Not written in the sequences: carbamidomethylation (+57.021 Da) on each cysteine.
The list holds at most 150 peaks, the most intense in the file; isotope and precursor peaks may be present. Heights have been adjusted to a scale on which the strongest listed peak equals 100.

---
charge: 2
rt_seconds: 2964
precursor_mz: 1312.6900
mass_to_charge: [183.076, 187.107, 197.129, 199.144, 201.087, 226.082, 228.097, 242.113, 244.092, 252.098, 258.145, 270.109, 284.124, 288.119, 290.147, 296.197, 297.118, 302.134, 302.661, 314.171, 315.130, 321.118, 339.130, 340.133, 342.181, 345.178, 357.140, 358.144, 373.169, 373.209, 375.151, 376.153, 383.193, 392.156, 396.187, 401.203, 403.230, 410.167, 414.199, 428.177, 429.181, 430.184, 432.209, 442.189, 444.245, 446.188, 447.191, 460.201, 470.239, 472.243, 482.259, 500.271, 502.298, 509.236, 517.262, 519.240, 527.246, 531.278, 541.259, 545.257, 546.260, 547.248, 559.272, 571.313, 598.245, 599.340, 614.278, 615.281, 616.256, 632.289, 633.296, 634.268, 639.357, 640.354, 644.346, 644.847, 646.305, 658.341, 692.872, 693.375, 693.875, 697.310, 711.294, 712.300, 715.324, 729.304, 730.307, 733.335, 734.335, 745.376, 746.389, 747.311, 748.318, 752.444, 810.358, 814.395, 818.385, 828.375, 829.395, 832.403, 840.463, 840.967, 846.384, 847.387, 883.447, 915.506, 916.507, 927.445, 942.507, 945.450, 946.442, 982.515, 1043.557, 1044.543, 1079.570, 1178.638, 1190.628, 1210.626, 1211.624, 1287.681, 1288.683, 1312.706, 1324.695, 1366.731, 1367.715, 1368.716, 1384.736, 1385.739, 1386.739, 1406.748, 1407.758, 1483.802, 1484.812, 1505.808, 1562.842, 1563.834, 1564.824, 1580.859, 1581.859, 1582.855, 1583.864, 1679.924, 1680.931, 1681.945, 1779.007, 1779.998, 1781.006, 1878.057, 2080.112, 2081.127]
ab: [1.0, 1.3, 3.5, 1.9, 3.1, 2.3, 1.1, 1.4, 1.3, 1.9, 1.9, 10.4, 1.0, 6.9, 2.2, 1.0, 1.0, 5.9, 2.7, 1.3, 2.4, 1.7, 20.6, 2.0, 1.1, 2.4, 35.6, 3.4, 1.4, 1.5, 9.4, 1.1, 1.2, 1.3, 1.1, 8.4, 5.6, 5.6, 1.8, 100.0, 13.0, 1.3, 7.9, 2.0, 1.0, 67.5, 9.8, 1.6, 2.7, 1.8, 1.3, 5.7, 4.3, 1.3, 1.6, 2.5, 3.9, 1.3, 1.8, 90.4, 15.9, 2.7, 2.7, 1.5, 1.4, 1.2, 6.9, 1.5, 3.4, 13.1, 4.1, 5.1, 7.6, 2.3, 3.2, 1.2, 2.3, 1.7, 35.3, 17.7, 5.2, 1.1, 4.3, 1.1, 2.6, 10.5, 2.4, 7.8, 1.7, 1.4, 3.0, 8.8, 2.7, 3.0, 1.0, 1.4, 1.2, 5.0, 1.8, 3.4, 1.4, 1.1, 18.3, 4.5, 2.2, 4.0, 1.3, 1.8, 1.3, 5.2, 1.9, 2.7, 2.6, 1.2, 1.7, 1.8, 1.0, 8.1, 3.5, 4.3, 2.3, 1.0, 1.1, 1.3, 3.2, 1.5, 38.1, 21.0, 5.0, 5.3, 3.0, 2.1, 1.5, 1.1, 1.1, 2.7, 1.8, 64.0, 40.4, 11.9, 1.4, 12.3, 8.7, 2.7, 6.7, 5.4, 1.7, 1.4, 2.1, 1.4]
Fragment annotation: {"290.147": "y2", "403.230": "y3", "502.298": "y4", "639.357": "y5", "752.444": "y6", "915.506": "y7", "1043.557": "y8", "1190.628": "y9", "1287.681": "y10", "1384.736": "y11", "1483.802": "y12", "1580.859": "y13", "1679.924": "y14", "840.463": "y14++", "1779.007": "y15", "1878.057": "y16", "2080.112": "y18", "201.087": "b2", "288.119": "b3", "375.151": "b4", "446.188": "b5", "545.257": "b6", "632.289": "b7", "747.311": "b8", "846.384": "b9", "945.450": "b10", "1366.731": "y11-H2O", "1367.715": "y11-NH3", "1562.842": "y13-H2O", "183.076": "b2-H2O", "270.109": "b3-H2O", "357.140": "b4-H2O", "428.177": "b5-H2O", "527.246": "b6-H2O", "614.278": "b7-H2O", "729.304": "b8-H2O", "828.375": "b9-H2O", "927.445": "b10-H2O", "517.262": "a6", "818.385": "a9", "187.107": "VS internal", "197.129": "VP internal", "199.144": "VV internal", "258.145": "SAV internal", "284.124": "VSD-H2O internal", "296.197": "VVP internal", "302.134": "VSD internal", "314.171": "DVV internal", "342.181": "PPF internal", "345.178": "SSAV internal", "373.169": "AVSD internal", "401.203": "VSDV internal", "470.239": "PPFQ internal", "746.389": "PPFQYL internal", "358.144": "b4-H2O isotope", "376.153": "b4 isotope", "429.181": "b5-H2O isotope", "430.184": "b5-H2O 2nd isotope", "447.191": "b5 isotope", "546.260": "b6 isotope", "615.281": "b7-H2O isotope", "633.296": "b7 isotope", "730.307": "b8-H2O isotope", "748.318": "b8 isotope", "840.967": "y14++ isotope", "847.387": "b9 isotope", "916.507": "y7 isotope", "1288.683": "y10 isotope", "1368.716": "y11-NH3 isotope", "1385.739": "y11 isotope", "1386.739": "y11 2nd isotope", "1484.812": "y12 isotope", "1581.859": "y13 isotope", "1582.855": "y13 2nd isotope", "1583.864": "y13 3rd isotope", "1680.931": "y14 isotope", "1681.945": "y14 2nd isotope", "1779.998": "y15 isotope", "1781.006": "y15 2nd isotope", "2081.127": "y18 isotope"}
Potential peptides:
  (+42.01)-ASSSAVSDVVVPVPPFQYLHVLDR | near certain, 99%
Modified residues: acetylation on the N-terminus
Chemical formula: C120H186N30O36
Monoisotopic mass: 2623.3646 Da
Bonds covered: 21 of 23
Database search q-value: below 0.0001
Observed mass: 2623.365 Da

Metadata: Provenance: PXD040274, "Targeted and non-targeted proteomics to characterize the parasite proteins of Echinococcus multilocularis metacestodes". Species: Echinococcus multilocularis. Conditions of this sample: material: metacestode vesicle tissue; method: nanoLC C18, Q Exactive, data-dependent label-free. Proteins were proteolysed with trypsin. Fragmentation was carried out by HCD.